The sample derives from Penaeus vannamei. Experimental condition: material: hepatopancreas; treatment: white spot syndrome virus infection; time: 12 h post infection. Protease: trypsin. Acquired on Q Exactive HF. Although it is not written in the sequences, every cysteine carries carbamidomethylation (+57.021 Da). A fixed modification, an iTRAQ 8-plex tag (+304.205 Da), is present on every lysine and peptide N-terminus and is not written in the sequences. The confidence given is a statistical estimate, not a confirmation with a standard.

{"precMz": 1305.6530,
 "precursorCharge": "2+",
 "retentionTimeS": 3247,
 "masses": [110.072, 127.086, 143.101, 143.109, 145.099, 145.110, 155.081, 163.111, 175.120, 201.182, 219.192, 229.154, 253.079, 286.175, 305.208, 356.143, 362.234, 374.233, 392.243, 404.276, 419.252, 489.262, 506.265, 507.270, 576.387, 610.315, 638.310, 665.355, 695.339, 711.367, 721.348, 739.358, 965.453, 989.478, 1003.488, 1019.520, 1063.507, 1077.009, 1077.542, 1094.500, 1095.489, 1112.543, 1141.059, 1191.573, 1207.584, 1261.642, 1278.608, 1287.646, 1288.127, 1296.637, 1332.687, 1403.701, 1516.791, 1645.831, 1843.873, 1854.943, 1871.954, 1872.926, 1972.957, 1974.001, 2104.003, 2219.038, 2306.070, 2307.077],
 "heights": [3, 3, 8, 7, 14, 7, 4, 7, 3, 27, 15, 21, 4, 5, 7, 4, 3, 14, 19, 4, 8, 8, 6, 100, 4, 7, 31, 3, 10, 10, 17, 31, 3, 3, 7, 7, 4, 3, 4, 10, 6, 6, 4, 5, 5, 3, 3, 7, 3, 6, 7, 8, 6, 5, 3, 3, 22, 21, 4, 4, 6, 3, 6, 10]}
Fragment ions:
507.270 b2
638.310 b3
739.358 b4
1871.954 y17
229.154 y2
392.243 b1
721.348 b4-H2O
1094.500 b7
711.367 a4
2307.077 b18-H2O
1403.701 y13
489.262 b2-H2O
610.315 a3
1332.687 y12
1003.488 b15 2+
1019.520 y9
1112.543 b17 2+
2104.003 y19
1516.791 y14
1296.637 prec-H2O 2+
1191.573 b19 2+
286.175 y3
1207.584 b8
1645.831 y15
1972.957 y18
356.143 internal PEE
155.081 internal GP
1261.642 y11
1077.009 b16 2+
965.453 b6
1854.943 y17-NH3
127.086 internal GP-CO
2219.038 y20
1278.608 b9
Matches:
1. SDMTPEELAALEREEFATGPL: 0.99
Modifications: only the fixed ones
Chemical formula: C106[13C]7H180N27[15N]O40S
Monoisotopic mass: 2609.2838 Da
Precursor mass error: +2.9 ppm
Protein: Probable small nuclear ribonucleoprotein Sm D2 (C7M84_005998, A0A423TG80)
Residues: 262-282
Taxon: Penaeus vannamei
Observed mass: 2609.291 Da
Specificity: one end was not made by the enzyme
Residues whose order the peaks leave open: P5-E6, L11-E12, R13-E15, P20-L21